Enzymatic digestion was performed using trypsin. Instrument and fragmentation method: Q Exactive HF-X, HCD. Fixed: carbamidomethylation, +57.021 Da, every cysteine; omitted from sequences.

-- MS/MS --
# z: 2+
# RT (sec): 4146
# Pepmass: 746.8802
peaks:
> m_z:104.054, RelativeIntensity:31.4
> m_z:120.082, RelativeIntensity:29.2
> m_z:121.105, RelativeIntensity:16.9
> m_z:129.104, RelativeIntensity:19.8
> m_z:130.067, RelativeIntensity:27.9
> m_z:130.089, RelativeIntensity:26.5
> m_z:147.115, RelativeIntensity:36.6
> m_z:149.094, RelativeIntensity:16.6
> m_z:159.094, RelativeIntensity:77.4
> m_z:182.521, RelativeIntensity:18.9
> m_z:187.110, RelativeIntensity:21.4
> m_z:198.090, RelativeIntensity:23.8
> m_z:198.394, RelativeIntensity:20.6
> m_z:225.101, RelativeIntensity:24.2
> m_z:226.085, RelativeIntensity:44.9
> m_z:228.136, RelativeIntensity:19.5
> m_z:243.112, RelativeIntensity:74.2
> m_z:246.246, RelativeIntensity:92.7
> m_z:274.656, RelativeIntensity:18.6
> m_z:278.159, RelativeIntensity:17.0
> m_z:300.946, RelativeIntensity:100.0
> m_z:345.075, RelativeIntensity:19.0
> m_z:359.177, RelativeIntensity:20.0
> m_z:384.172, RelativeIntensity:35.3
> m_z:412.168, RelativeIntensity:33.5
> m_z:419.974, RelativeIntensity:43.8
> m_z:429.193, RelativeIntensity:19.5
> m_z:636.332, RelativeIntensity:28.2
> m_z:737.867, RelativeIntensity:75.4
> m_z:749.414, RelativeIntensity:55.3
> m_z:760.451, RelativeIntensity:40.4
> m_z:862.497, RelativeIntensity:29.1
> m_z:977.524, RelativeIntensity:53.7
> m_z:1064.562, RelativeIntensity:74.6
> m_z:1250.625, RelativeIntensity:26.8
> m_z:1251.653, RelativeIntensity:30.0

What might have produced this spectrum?
QNWSDILNMLMK
How sure: very strong, 99%

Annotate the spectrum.
147.12  y1
278.16  y2
636.33  y5
749.41  y6
862.50  y7
977.52  y8
1064.56  y9
243.11  b2
429.19  b3
129.10  y1-H2O
130.09  y1-NH3
225.10  b2-H2O
226.09  b2-NH3
412.17  b3-NH3
737.87  p-H2O²⁺
228.14  int(LN)
359.18  int(LNM)
104.05  Imm-M
159.09  Imm-W

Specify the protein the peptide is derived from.
DNA-directed DNA polymerase (dnaX, A0A2X0R161, Brochothrix thermosphacta), residues 459 to 470 (other genes whose proteins hold it: 1).